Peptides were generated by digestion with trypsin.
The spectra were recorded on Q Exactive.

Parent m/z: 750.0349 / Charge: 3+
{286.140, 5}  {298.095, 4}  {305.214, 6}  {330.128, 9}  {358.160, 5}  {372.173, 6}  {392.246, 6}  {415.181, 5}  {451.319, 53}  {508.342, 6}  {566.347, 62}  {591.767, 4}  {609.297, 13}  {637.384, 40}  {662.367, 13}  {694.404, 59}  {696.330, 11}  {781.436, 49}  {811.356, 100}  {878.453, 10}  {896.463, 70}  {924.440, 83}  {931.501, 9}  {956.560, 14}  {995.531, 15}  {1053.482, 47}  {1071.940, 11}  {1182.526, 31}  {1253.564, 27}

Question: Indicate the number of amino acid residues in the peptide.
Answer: Residues: 16.

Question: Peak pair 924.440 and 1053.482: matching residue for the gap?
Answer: It works out to 129.042, which fits glutamate (E) (residue mass 129.043).

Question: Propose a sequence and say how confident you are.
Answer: (tmtpro)-SGC(cam)SDLEEAVDSGADK(tmtpro)
Confidence: near certain

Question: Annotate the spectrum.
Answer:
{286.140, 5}[int AVD]  {298.095, 4}[unknown]  {305.214, 6}[tag ion]  {330.128, 9}[int EEA]  {358.160, 5}[int DLE]  {372.173, 6}[int LEE]  {392.246, 6}[b1+]  {415.181, 5}[int EAVD]  {451.319, 53}[y1+]  {508.342, 6}[unknown]  {566.347, 62}[y2+]  {591.767, 4}[unknown]  {609.297, 13}[b3+]  {637.384, 40}[y3+]  {662.367, 13}[unknown]  {694.404, 59}[y4+]  {696.330, 11}[b4+]  {781.436, 49}[y5+]  {811.356, 100}[b5+]  {878.453, 10}[y6-H2O+]  {896.463, 70}[y6+]  {924.440, 83}[b6+]  {931.501, 9}[unknown]  {956.560, 14}[unknown]  {995.531, 15}[y7+]  {1053.482, 47}[b7+]  {1071.940, 11}[unknown]  {1182.526, 31}[b8+]  {1253.564, 27}[b9+]

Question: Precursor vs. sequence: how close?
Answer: The expected m/z is 750.0347, making the error +0.3 ppm.

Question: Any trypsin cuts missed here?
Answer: None were missed.